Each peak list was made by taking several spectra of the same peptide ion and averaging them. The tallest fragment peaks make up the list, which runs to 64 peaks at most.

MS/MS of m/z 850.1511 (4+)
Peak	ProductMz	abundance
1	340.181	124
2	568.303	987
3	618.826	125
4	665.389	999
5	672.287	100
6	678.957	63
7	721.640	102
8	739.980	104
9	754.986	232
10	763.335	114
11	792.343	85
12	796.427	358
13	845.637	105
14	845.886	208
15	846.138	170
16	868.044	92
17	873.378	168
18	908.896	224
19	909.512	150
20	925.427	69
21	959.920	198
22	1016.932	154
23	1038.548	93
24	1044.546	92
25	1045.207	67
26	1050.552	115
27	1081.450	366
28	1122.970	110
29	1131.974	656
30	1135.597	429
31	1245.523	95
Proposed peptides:
1. RPEEIGAGDQGHMFGYATDETPELMPLSHVL [very likely]
Elemental formula: C148H225N39O49S2
Calculated monoisotopic mass: 3396.5755 Da
Residues whose order the peaks leave open: R1-D9, Q10-F14, G15-Y16, T18-D19, P26-L31
Fragment ions:
665.389  y6
568.303  y10^2+
1131.974  b21^2+
1135.597  y10
1081.450  b20^2+
796.427  y7
754.986  b21^3+
908.896  b17^2+
845.886  p-17^4+
846.138  p-17^4+ iso1
873.378  b16^2+
1016.932  b19^2+
909.512  y8
618.826  y11^2+
340.181  int(PEL)
763.335  b14^2+
1122.970  b21-18^2+
845.637  p-18^4+
1038.548  y9
868.044  b24^3+
925.427  b9

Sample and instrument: The sample was obtained from Zea mays. Fragmented using CID.